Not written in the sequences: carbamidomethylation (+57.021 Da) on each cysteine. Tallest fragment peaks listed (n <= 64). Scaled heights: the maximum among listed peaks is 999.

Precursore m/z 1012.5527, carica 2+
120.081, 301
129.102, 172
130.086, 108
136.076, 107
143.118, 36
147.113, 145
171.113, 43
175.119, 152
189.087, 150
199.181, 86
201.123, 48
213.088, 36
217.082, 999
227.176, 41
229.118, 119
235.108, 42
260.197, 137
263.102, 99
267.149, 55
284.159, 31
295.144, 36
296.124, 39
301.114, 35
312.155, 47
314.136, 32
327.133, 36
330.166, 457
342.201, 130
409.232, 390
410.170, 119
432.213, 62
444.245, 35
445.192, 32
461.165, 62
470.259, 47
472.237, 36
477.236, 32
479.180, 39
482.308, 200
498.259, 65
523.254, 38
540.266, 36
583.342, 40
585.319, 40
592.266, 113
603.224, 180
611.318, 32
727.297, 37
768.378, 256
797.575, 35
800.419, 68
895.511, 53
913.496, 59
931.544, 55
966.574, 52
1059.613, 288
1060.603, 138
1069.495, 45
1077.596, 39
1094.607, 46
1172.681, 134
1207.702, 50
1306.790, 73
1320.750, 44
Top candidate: SEIIDFFLGASLKDEVLK
Assignment confidence: good
Modified residues: none
Molecular formula: C94H150N20O29
Calculated monoisotopic mass: 2023.0878 Da
Precursor error: +1.5 ppm
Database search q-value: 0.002
Protein's organism: Mus musculus
Measured neutral mass: 2023.091 Da
Specificity: one end was not made by the enzyme
Peak assignments: imm F 120.081; y1-H2O 129.102; y1-NH3 130.086; internal LG-CO 143.118; y1 147.113; internal LG 171.113; a2 189.087; internal II-CO 199.181; internal SL 201.123; b2 217.082; internal II 227.176; internal ID 229.118; internal DF-CO 235.108; y2 260.197; internal DF 263.102; internal FF-CO 267.149; internal FF 295.144; b3-H2O 312.155; b3 330.166; internal IID 342.201; internal DFF 410.170; internal SLKD 444.245; internal KDEV 472.237; internal IDFF 523.254; b5-H2O 540.266; y5-H2O 585.319; y16-H2O(2+) 895.511; y8 931.544; y10 1059.613; y11 1172.681

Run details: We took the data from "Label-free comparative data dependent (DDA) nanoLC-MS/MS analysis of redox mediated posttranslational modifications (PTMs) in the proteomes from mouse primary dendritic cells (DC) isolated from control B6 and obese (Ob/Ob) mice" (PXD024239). Organism: Mus musculus. Digestion: trypsin. Mass spectrometer used: Q Exactive HF.